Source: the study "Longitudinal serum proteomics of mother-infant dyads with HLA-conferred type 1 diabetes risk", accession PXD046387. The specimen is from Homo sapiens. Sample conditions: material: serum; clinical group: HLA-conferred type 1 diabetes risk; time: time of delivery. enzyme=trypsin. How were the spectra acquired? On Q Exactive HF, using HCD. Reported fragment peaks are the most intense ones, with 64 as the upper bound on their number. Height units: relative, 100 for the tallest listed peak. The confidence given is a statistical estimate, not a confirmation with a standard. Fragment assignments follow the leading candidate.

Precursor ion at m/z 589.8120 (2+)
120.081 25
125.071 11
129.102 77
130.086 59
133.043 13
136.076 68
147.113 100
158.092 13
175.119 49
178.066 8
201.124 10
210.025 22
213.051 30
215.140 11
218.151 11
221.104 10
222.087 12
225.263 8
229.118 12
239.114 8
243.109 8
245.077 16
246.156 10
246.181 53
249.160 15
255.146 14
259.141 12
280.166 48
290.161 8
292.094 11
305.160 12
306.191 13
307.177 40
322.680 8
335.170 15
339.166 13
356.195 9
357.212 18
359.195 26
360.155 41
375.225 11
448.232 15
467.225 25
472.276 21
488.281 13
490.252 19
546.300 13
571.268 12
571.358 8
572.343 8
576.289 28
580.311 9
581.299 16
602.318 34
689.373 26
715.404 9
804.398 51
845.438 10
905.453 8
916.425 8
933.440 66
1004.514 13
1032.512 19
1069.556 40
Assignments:
y1-H2O	129.10
y1-NH3	130.09
y1	147.11
b2	221.10
y2	246.18
a3	306.19
internal LNQ	356.20
y3-H2O	357.21
y3	375.23
b4	448.23
b8(2+)	467.23
y4	490.25
b5	576.29
precursor-NH3(2+)	581.30
b6	689.37
b7	804.40
y7	845.44
a8	905.45
b8-NH3	916.43
b8	933.44
a9	1004.51
b9	1032.51
Potential peptides:
  HT(-18.01)LNQIDEVK (prob. 50%)
Precursor neutral mass: 1177.609 Da